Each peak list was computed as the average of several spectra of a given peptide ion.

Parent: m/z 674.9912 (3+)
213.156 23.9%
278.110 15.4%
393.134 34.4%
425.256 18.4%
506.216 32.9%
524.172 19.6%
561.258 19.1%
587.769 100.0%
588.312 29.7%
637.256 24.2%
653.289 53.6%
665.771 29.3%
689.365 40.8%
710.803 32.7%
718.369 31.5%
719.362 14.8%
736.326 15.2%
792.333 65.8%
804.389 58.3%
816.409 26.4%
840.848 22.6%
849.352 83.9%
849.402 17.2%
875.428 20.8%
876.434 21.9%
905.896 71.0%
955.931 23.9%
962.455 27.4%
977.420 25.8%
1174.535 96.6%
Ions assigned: y3 = 425.256; y4 = 588.312; y5 = 689.365; y6 = 804.389; y7 = 875.428; y8 = 962.455; y10 = 1174.535; y10²⁺ = 587.769; y11²⁺ = 653.289; y12²⁺ = 710.803; y13²⁺ = 792.333; y14²⁺ = 849.352; y15²⁺ = 905.896; b2 = 213.156; b6 = 718.369; b7 = 849.402; y14-NH3²⁺ = 840.848; int NY = 278.110; int NYD = 393.134; int INYD = 506.216; int NYDM = 524.172; b6 iso1 = 719.362; y7 iso1 = 876.434
Proposed peptides:
* IVINYDMPDSADTYLHR | confident, 99%
Formula: C89H135N23O29S
Monoisotopic mass: 2021.9517 Da
Intensity explained: 85%
Bonds covered: 12 of 16
Stretches of unproven order: I1-V2, P8-D9, L15-R17

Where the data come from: The sample is from Zea mays. For these spectra the fragmentation method was CID.